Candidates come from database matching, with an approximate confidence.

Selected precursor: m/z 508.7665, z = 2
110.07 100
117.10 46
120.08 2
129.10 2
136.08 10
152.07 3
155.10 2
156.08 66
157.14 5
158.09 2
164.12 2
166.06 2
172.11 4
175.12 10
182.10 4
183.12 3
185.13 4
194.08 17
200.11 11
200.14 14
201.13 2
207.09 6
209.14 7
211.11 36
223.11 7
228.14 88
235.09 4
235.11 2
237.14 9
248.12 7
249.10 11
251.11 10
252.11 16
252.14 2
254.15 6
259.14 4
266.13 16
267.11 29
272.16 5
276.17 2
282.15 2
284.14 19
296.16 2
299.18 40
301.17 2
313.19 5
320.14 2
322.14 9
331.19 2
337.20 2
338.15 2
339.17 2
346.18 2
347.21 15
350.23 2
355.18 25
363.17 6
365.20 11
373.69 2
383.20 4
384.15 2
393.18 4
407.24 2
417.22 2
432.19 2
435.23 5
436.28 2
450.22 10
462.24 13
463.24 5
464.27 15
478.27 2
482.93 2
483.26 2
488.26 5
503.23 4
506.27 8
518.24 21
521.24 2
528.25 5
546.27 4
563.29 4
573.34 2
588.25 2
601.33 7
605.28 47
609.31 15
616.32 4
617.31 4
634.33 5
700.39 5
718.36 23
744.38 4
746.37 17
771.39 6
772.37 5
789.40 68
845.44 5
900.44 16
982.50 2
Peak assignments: 156.08: y1 +H; 284.14: y2 +Q; 355.18: y3 +A; 518.24: y4 +Y; 605.28: y5 +S; 718.36: y6 +L; 789.40: y7 +A; 228.14: b2 +VQ; 299.18: b3 +A; 266.13: y2-H2O; 267.11: y2-NH3; 338.15: y3-NH3; 588.25: y5-NH3; 771.39: y7-H2O; 772.37: y7-NH3; 900.44: y8-NH3; 450.22: y8-H2O 2+; 211.11: b2-NH3; 282.15: b3-NH3; 200.14: a2; 157.14: internal AL-CO; 172.11: internal QA-CO; 183.12: internal LS-H2O; 185.13: internal AL; 200.11: internal QA; 201.13: internal LS; 223.11: internal SY-CO; 235.11: internal YA; 251.11: internal SY; 254.15: internal ALS-H2O; 272.16: internal ALS; 313.19: internal QAL; 322.14: internal SYA; 363.17: internal YAQ; 435.23: internal ALSY; 110.07: immonium H; 136.08: immonium Y
Peptide: VQALSYAQH
Confidence: almost certain, 99%
Mods: none
Formula: C45H69N13O14
Mass error: +9.6 ppm
Cleavages seen: 7 of 8
Protein match: WD repeat and FYVE domain-containing protein 2 (WDFY2, Q96P53)
Observed mass: 1015.518 Da

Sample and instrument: The analysed material came from Homo sapiens. Peptide fragmentation: HCD.